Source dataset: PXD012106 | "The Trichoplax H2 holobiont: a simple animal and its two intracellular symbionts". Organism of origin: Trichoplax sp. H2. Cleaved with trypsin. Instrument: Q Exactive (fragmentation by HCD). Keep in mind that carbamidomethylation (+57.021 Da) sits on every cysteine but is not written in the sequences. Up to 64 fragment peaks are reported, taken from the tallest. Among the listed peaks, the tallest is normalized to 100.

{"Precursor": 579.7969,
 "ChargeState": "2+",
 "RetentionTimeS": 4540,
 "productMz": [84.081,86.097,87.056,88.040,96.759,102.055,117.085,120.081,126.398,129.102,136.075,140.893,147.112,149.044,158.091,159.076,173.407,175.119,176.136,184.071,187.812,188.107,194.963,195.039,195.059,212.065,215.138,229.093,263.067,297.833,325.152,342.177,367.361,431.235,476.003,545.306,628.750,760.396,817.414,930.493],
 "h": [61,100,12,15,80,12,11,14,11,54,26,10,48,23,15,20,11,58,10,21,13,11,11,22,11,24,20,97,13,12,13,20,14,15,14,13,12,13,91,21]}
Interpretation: NNLGSELQQR
Confidence: almost certain, 99%
Elemental formula: C46H79N17O18; Precursor error: +0.3 ppm; Protein: Uncharacterized protein (TRIADDRAFT_52384, B3RI83); Position in protein: 541-550; Measured neutral mass: 1157.579 Da
Ions assigned:
175.12 y1
431.24 y3
760.40 y6
817.41 y7
930.49 y8
229.09 b2
342.18 b3
158.09 y1-NH3
212.07 b2-NH3
325.15 b3-NH3
87.06 a1
86.10 Imm-L/I
102.06 Imm-E